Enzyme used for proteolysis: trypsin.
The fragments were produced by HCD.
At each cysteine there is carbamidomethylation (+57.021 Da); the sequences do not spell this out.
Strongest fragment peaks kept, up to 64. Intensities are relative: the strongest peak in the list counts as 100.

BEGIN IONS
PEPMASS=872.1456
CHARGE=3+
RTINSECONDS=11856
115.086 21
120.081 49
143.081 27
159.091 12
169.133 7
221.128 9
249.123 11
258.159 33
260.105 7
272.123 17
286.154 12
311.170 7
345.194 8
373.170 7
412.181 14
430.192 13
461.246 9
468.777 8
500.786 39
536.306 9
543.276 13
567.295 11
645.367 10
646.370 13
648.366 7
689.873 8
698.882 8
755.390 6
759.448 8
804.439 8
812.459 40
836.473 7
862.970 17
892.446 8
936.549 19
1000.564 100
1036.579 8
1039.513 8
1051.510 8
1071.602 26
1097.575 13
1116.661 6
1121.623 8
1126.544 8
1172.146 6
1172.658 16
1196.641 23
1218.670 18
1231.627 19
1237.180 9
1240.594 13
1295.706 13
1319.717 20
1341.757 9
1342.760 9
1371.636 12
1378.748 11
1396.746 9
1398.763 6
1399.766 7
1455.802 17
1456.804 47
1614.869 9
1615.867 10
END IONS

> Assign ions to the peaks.
804.439: y7 | 1000.564: y9 +PV | 500.786: y9++ | 1071.602: y10 +A | 536.306: y10++ | 1218.670: y11 +F | 1319.717: y12 +T | 1036.579: y19++ | 1121.623: y21++ +GI | 1172.146: y22++ +T | 143.081: b1 +[Carbamyl]-V | 272.123: b2 +E | 373.170: b3 +T | 430.192: b4 +G | 543.276: b5 +I | 812.459: b7 +LR | 1097.575: b10 +PGM | 1196.641: b11 +V | 1295.706: b12 +V | 1396.746: b13 +T | 698.882: b13++ | 1614.869: b15 +FA | 412.181: b4-H2O | 1378.748: b13-H2O | 689.873: b13-H2O++ | 115.086: a1 | 221.128: int(TF-CO) | 249.123: int(TF) | 311.170: int(PVN) | 120.081: F immonium | 1172.658: y22++ M+1 | 1615.867: b15 M+1

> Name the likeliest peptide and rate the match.
[Carbamyl]-VETGILRPGMVVTFAPVNITTEVK
Assignment confidence: 0.99

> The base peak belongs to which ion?
For m/z 1000.564, the assignment is y9: the last 9 residues (PVNITTEVK), charge 1+.

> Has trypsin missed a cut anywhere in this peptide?
No.